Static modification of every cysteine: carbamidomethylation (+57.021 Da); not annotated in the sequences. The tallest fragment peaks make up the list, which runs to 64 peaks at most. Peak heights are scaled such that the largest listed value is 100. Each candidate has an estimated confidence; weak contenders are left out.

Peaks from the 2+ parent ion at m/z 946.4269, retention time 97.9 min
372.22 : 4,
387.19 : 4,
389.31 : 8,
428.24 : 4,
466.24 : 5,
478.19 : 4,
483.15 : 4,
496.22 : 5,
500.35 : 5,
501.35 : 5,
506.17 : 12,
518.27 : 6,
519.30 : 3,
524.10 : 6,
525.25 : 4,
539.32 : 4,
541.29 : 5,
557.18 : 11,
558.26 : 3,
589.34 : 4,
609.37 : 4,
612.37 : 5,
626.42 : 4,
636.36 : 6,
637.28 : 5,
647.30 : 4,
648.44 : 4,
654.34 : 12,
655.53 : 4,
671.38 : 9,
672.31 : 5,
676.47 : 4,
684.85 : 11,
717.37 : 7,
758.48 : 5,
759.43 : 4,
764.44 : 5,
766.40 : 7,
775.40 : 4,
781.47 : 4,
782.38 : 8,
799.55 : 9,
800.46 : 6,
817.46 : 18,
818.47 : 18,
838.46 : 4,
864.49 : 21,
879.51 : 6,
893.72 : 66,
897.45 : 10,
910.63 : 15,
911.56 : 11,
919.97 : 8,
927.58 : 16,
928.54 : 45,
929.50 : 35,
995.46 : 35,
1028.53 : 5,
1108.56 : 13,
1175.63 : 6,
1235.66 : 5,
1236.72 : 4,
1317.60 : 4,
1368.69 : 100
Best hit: SESGYPYIMFQDNVNK - confident, 99%
Calculated mass: 1890.8458 Da | Precursor error: -3.5 ppm | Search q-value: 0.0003 | From protein: Ribonucleoside-diphosphate reductase subunit alpha (nrdE, P50620) | Protein positions: 351-366 | Neutral mass: 1890.839 Da
Peak annotations:
496.22: a5
506.17: b5-H2O
524.10: b5
589.34: y5
636.36: y10++
684.85: y11++
717.37: y6
838.46: y14++
864.49: y7
879.51: b8-H2O
897.45: b8
995.46: y8
1028.53: b9
1108.56: y9
1175.63: b10
1368.69: y11

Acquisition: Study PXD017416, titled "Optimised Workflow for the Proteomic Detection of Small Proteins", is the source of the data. Taxon: Bacillus subtilis subsp. subtilis str. 168. Experimental condition: strain: 168 trp+; material: cells; extract: trypsin digest; method: LTQ Orbitrap Elite, CID. Digested with trypsin. The fragments were produced by CID. The fragment scans are low resolution (about ±0.5 m/z).